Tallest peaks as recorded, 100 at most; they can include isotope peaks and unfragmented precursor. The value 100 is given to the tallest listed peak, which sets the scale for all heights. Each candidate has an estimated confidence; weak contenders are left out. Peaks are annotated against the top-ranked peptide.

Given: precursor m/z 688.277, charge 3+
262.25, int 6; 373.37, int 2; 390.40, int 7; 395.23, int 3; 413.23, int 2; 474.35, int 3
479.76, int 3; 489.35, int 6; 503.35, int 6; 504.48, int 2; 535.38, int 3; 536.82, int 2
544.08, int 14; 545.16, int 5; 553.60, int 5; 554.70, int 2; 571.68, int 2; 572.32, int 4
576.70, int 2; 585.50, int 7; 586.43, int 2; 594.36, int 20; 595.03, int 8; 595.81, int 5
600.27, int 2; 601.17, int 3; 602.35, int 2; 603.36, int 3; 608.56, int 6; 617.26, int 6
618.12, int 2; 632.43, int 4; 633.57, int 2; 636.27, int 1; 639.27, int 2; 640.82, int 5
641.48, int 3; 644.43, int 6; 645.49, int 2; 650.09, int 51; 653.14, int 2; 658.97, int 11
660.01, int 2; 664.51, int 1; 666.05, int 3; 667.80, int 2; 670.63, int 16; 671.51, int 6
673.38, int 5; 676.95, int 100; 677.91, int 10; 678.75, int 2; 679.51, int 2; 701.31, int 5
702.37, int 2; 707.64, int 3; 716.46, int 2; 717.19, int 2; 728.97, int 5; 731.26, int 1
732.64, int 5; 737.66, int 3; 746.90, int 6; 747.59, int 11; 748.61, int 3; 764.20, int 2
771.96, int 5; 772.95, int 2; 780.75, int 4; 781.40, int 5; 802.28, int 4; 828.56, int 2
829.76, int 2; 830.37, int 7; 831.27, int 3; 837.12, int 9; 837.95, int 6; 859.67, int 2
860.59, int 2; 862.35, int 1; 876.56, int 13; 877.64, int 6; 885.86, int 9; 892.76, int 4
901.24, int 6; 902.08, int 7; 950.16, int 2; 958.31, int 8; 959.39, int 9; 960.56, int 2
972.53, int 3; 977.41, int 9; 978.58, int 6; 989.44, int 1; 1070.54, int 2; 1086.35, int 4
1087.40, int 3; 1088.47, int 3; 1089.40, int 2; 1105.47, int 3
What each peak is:
262.25  y2 +DK
390.40  y3 +Q
503.35  y4 +L
632.43  y5 +E
747.59  y6 +D
876.56  y7 +E
977.41  y8 +T
572.32  b4
701.31  b5 +E
830.37  b6 +Q[Deamidated]
1086.35  b8 +QQ
544.08  b8++
594.36  b9++ +T
658.97  b10++ +E
837.12  b13++ +DEL
474.35  b4-H3PO4
603.36  b5-H3PO4
650.09  b10-H2O++
504.48  y4 iso1
633.57  y5 iso1
702.37  b5 iso1
748.61  y6 iso1
831.27  b6 iso1
877.64  y7 iso1
978.58  y8 iso1
1087.40  b8 iso1
Call: FQS[Phospho]EEQ[Deamidated]QQTEDELQDK 0.80; alternatively FQS[Phospho]EEQQ[Deamidated]QTEDELQDK 0.15
Localization is not certain.

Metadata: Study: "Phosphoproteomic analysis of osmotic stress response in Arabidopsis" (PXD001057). Sample source (organism): Arabidopsis thaliana. These spectra were measured on LTQ Orbitrap. Fragment masses are of low resolution, good to about 0.5 m/z.